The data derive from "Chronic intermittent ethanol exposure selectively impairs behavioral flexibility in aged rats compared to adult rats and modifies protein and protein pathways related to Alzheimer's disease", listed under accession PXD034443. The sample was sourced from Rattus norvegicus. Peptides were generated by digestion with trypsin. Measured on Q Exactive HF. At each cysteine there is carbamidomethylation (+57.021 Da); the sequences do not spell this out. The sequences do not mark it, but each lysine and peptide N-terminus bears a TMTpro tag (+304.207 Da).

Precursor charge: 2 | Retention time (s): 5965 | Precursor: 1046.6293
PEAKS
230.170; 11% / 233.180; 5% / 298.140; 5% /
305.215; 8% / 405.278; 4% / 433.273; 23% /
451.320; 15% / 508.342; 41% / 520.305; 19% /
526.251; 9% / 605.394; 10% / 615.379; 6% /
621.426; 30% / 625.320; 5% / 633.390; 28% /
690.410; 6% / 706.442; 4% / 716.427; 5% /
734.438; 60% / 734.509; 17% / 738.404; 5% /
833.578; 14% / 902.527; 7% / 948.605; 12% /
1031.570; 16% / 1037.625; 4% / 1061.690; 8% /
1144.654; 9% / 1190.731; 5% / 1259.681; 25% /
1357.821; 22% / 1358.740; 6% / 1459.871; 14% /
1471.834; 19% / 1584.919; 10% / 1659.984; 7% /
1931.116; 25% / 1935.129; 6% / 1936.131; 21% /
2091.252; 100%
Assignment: QSITPAEIDVIIGK (confidence 0.99)
Precursor mass error: +0.2 ppm
Cleavages seen: 12 of 13
Protein: Profilin-2 (Pfn2, Q9EPC6)
Position in protein: 41-54
Neutral mass: 2091.244 Da
Order taken from the database: P5-A6
Explained peaks: b4 (734.438); y2 (508.342); y3 (621.426); b3 (633.390); b9 (1259.681); b1 (433.273); b2 (520.305); b11 (1471.834); y4 (734.509); b7 (1031.570); y1 (451.320); y5 (833.578); y11 (1459.871); y6 (948.605); b12 (1584.919); a3 (605.394); b8 (1144.654); internal-PAEID (526.251); cleaved tag (305.215); y7 (1061.690); b6 (902.527); y13 (1659.984); b10 (1358.740); b3-H2O (615.379); internal-PAEIDV (625.320); internal-PAE (298.140); b4-H2O (716.427); y8 (1190.731); a4 (706.442); p-H2O^2 (1037.625); a1 (405.278)